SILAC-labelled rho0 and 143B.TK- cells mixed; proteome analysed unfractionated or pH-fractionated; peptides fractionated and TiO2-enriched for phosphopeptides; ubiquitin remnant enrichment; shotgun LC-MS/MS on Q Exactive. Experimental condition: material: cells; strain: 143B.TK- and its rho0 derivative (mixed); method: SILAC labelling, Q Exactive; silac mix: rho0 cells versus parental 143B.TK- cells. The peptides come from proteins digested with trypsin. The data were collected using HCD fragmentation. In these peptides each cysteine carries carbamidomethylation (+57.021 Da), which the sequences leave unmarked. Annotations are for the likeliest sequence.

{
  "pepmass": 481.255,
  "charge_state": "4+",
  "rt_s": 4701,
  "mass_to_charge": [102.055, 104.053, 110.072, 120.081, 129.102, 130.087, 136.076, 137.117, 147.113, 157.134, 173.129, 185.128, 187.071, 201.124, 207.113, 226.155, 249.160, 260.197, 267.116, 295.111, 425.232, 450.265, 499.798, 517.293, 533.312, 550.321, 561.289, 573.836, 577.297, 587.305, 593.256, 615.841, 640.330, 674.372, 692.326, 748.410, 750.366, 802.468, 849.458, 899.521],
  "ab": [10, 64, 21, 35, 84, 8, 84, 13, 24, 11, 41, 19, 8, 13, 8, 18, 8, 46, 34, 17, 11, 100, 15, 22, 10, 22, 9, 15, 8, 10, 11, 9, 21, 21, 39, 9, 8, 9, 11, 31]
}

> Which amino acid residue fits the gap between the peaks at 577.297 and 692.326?
The gap equals 115.029 and corresponds to aspartate (D), which has a residue mass of 115.027.

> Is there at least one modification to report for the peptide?
No, none.

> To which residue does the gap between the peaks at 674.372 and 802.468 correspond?
The spacing of 128.096 matches lysine (K), whose residue mass is 128.095.

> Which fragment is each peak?
147.113 y1 +K, 260.197 y2 +L, 561.289 y5 +EGD, 674.372 y6 +L, 802.468 y7 +K, 899.521 y8 +P, 450.265 y8²⁺, 499.798 y9²⁺ +V, 550.321 y10²⁺ +T, 615.841 y11²⁺ +M, 577.297 b5, 692.326 b6 +D, 129.102 y1-H2O, 130.087 y1-NH3, 173.129 int TV-CO, 187.071 int GE, 201.124 int TV, 226.155 int PK, 640.330 int PKLEGD, 102.055 Imm-E, 104.053 Imm-M, 136.076 Imm-Y

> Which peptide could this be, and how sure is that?
1) VKGEYDMTVPKLEGDLK - confident

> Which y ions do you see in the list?
y1, y2, y5, y6, y7, y8, y9, y10 and y11.

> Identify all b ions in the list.
b5 and b6.

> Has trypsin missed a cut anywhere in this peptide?
Yes, 2; the enzyme did not cut after K2 and K11.

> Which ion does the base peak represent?
m/z 450.265 = y8²⁺; the last 8 residues (PKLEGDLK), charge 2+.